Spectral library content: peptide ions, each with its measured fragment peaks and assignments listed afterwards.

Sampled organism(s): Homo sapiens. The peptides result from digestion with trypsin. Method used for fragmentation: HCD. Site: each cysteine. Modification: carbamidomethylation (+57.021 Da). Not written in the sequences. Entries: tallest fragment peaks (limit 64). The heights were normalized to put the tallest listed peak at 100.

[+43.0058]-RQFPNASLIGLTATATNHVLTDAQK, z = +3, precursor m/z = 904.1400
120.081 [34] (immonium F)
129.102 [33] (y1-H2O+)
130.086 [24] (y1-NH3+)
136.076 [23]
147.112 [31] (y1+)
171.112 [14] (IG internal)
173.128 [22] (SL-CO internal)
175.119 [20]
201.123 [14] (SL internal)
240.134 [13]
254.149 [13]
346.207 [35] (y3+)
413.700 [26] (b7-H2O++)
422.705 [21] (b7++)
461.233 [18] (y4+)
470.242 [51] (b8-H2O++)
475.241 [28] (b3+)
479.248 [15] (b8++)
535.793 [27] (b9++)
562.282 [33] (y5+)
564.294 [24] (b10++)
639.356 [79]
649.838 [14] (y12++)
671.361 [17] (b12++)
675.363 [49] (y6+)
686.339 [13] (b5+)
735.881 [22] (y14++)
757.378 [22] (b6+)
774.435 [25] (y7+)
802.418 [46]
826.398 [31] (b7-H2O+)
827.390 [17] (b7-NH3+)
844.399 [49] (b7+)
889.801 [14]
898.141 [15] (parent-H2O+++)
898.469 [57] (parent-NH3+++)
911.487 [32] (y8+)
915.499 [27]
929.476 [15]
957.486 [100] (b8+)
969.005 [21] (b18++)
969.495 [24]
1018.530 [20] (b19++)
1025.531 [22] (y9+)
1042.562 [14]
1044.546 [56]
1070.566 [49] (b9+)
1075.078 [15] (b20++)
1110.567 [15] (b10-NH3+)
1126.573 [41] (y10+)
1127.591 [93] (b10+)
1157.628 [69]
1174.609 [14] (b22-NH3++)
1183.606 [22] (y23-NH3++)
1197.624 [27] (y11+)
1198.610 [18]
1240.681 [35] (b11+)
1270.712 [20]
1298.664 [46] (y12+)
1357.745 [16]
1369.698 [32] (y13+)
1415.759 [18]
1470.748 [32] (y14+)
1640.878 [25] (y16+)
Certainty: 90%

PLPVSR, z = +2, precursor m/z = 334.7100
129.102 [3]
136.075 [1]
149.023 [5]
169.133 [4] (PV-CO internal)
175.118 [5] (y1+)
183.149 [48] (a2+)
197.128 [3] (PV internal)
211.144 [10] (b2+)
213.992 [4]
229.639 [11] (y4++)
230.010 [7]
231.018 [1]
232.002 [1]
241.998 [1]
245.124 [1] (y2-NH3+)
255.018 [5]
255.990 [4]
262.151 [5] (y2+)
275.008 [2]
289.023 [2]
361.218 [4] (y3+)
401.201 [2]
440.258 [4] (y4-H2O+)
441.245 [4] (y4-NH3+)
458.271 [100] (y4+)
571.358 [7] (y5+)
Certainty: 90%

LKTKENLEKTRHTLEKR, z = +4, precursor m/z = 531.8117
101.071 [3]
102.055 [5] (immonium E)
108.964 [1]
110.071 [6] (immonium H)
115.086 [2]
115.822 [1]
129.102 [100]
136.076 [3]
137.105 [2]
137.116 [19]
147.112 [2]
154.590 [1]
157.134 [2]
159.077 [2]
166.924 [2]
175.119 [13] (y1+)
181.138 [6]
200.139 [2]
230.150 [3]
240.133 [2]
240.294 [2]
242.186 [3] (b2+)
258.144 [2]
303.214 [11] (y2+)
499.285 [3]
499.532 [6]
503.532 [2]
508.781 [2]
513.247 [2]
520.800 [6] (y8++)
523.049 [3]
526.297 [2]
527.310 [9]
527.556 [8] (parent-NH3++++)
528.042 [2]
584.848 [9] (y9++)
588.997 [2]
594.667 [7] (y14+++)
613.675 [2]
617.005 [6]
622.352 [7]
623.013 [5]
628.352 [33] (y15+++)
642.405 [2]
643.856 [2]
649.367 [10] (y10++)
665.060 [2]
665.375 [6]
671.052 [12] (y16+++)
762.925 [6] (y12++)
763.432 [8] (y12++ 13C)
790.918 [2]
791.420 [2]
827.456 [18] (y13++)
854.959 [2]
Certainty: 99%

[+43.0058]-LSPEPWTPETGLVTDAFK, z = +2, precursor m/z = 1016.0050
102.055 [4] (immonium E)
120.081 [7] (immonium F)
129.103 [7] (a1+)
136.075 [3]
147.113 [5] (y1+)
155.127 [3]
157.098 [8] (b1+)
185.092 [5] (SP internal)
199.108 [8] (TP internal)
227.103 [41] (PE internal)
244.130 [4] (b2+)
256.131 [3]
256.145 [9] (PW-CO internal)
284.140 [21] (PW internal)
286.140 [4]
288.134 [4] (WT internal)
294.182 [7] (y2+)
296.126 [4] (SPE-H2O internal)
314.135 [16] (SPE internal)
316.187 [4]
323.172 [3] (b3-H2O+)
324.155 [7] (PEP internal)
357.192 [4]
367.177 [9] (PWT-H2O internal)
385.187 [37] (PWT internal)
427.219 [4]
470.226 [6] (b4+)
482.240 [5] (PWTP internal)
510.236 [6] (PEPW internal)
581.294 [12] (y5+)
583.285 [5]
593.272 [5]
601.296 [8]
611.282 [18] (PEPWT internal)
631.330 [3]
639.833 [7] (y12++)
672.369 [5]
680.361 [5] (y6+)
682.353 [11]
683.342 [9]
698.314 [13]
700.362 [16]
772.396 [16] (y14-H2O++)
781.399 [76] (y14++)
850.468 [4] (y8+)
854.410 [4] (b7+)
885.441 [8] (y16-H2O++)
894.447 [34] (y16++)
928.956 [4] (y17-H2O++)
929.456 [6] (y17-NH3++)
937.963 [35] (y17++)
967.407 [7]
967.740 [6]
983.419 [7]
983.733 [5]
984.085 [7]
988.738 [15]
989.075 [17]
989.402 [7]
994.500 [5]
997.494 [5]
1177.611 [100] (y11+)
1278.660 [34] (y12+)
1561.792 [38] (y14+)
Certainty: 99%